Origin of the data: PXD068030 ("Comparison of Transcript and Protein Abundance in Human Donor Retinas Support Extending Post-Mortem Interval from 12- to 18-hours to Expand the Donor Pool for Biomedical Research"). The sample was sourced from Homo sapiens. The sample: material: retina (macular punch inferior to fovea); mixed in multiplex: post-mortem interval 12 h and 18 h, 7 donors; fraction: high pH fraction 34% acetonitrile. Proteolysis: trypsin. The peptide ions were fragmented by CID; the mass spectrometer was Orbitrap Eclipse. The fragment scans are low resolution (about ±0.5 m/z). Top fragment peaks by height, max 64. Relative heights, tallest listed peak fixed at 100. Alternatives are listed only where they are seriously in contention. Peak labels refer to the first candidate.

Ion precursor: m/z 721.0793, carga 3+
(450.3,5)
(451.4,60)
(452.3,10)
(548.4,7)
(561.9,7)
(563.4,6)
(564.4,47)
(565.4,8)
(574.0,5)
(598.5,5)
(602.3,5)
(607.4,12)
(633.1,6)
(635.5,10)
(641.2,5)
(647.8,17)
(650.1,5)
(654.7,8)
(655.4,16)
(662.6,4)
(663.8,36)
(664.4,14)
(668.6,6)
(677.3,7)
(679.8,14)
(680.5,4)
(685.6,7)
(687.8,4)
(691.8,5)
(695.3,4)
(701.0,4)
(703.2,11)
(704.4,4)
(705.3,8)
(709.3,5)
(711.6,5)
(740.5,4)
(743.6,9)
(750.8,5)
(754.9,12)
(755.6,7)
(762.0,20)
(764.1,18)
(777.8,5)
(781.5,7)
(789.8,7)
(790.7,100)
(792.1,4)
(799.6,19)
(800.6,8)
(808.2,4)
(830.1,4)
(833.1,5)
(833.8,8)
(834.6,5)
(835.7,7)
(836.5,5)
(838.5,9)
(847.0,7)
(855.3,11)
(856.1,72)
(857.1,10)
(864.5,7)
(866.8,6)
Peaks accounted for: 451.4 = y1 | 564.4 = y2 | 635.5 = y3 | 835.7 = y5 | 838.5 = b5 | 607.4 = b9++ | 663.8 = b10++ | 764.1 = b12++ | 799.6 = b13++ | 856.1 = b14++ | 790.7 = b13-H2O++ | 565.4 = y2 iso1
Hits: {"[TMTpro]-FTN[Deamidated]GLGTC[Carbamidomethyl]GLLSALK[TMTpro]": 0.95}
Monoisotopic mass: 2160.2110 Da
Mass error: +2.4 ppm
Explained intensity: 51%
Backbone bonds with an ion: 6 of 14
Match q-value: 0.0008
Species: Homo sapiens
Order taken from the database: F1-L5, G6-G9, L11-S12